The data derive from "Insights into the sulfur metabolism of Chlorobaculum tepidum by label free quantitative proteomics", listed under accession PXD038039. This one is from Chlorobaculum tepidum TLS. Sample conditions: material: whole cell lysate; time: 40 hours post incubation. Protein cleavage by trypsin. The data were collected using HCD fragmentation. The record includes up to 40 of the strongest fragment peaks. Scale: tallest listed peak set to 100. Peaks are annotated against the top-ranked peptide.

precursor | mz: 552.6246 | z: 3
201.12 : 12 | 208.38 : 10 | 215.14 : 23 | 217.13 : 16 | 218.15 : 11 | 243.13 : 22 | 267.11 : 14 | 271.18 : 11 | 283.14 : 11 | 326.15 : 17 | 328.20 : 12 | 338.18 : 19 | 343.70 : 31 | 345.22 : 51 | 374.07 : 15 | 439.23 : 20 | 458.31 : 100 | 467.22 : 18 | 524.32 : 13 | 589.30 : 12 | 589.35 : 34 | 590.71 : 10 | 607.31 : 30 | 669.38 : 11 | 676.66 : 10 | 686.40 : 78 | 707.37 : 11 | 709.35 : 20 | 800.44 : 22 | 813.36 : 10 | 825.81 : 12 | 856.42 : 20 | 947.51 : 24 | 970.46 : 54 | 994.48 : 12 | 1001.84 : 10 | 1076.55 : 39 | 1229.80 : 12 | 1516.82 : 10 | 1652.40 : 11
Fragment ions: [(201.12, "int SL"), (215.14, "a2"), (243.13, "b2"), (267.11, "int HE"), (271.18, "y2-NH3"), (328.20, "y3-NH3"), (338.18, "int SLH"), (343.70, "y6 2+"), (345.22, "y3"), (458.31, "y4"), (467.22, "int ESLH"), (589.35, "y5"), (607.31, "y10 2+"), (669.38, "y6-NH3"), (686.40, "y6"), (707.37, "y12 2+"), (709.35, "b6"), (800.44, "y7"), (856.42, "b7"), (947.51, "y8"), (970.46, "b8"), (1076.55, "y9")]
Leading candidate: IESLHEFNPMLGLR (very strong)
Monoisotopic mass: 1654.8501 Da
Precursor error: +1.1 ppm
Backbone bonds with an ion: 9 of 13
Source protein: Pyruvate, phosphate dikinase (ppd, Q8KBV0)
Position in protein: 696-709
Organism: Chlorobaculum tepidum
Stretches of unproven order: I1-E2, S3-L4, G12-R14